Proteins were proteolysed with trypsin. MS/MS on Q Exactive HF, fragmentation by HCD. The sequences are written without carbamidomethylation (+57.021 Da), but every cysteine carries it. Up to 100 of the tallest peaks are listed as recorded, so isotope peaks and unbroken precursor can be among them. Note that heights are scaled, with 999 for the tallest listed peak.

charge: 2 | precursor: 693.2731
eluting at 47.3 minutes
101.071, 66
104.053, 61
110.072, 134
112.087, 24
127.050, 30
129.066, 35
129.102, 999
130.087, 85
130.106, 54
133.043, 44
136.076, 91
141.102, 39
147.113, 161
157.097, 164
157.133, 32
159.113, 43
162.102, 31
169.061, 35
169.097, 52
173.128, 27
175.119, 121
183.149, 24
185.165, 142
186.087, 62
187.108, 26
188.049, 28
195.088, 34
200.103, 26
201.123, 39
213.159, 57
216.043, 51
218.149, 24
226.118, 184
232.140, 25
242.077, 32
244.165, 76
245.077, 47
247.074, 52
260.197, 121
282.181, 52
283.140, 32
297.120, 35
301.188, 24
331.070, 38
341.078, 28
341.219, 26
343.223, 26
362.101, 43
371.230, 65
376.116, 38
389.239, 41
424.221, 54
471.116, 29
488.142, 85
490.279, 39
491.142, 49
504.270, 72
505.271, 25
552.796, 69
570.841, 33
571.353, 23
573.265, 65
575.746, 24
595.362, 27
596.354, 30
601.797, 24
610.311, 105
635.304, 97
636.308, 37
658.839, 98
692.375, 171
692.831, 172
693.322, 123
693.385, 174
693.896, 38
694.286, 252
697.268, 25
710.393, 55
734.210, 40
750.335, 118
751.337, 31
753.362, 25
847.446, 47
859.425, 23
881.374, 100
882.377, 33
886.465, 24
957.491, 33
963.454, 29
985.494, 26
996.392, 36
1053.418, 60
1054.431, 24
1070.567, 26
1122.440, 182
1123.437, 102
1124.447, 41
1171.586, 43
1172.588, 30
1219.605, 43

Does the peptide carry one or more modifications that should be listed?
Yes. To report: oxidation on M6.

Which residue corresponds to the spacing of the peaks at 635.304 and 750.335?
The spacing of 115.031 matches aspartate (D), whose residue mass is 115.027.

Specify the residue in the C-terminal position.
Lysine, i.e. K.

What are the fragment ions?
104.053: imm. M | 129.102: a2 | 130.087: y1-NH3 | 130.106: a2 iso1 | 133.043: imm. C(cam) | 147.113: y1 | 157.097: b2 | 260.197: y2 | 362.101: int DMD | 371.230: y3-H2O | 376.116: int MDE | 389.239: y3 | 491.142: int DMDE | 504.270: y4 | 505.271: y4 iso1 | 635.304: y5 | 636.308: y5 iso1 | 750.335: y6 | 751.337: y6 iso1

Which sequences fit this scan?
GVCGDM(ox)DMDEIK
P(correct): 0.99

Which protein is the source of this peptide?
Receptor-like protein kinase FERONIA (FER, Q9SCZ4), residues 823 to 834 (shared; other genes: 4).

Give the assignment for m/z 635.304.
The signal at m/z 635.304 is annotated y5: the last 5 residues (MDEIK), charge 1+.

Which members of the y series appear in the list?
y1, y2, y3, y4, y5 and y6.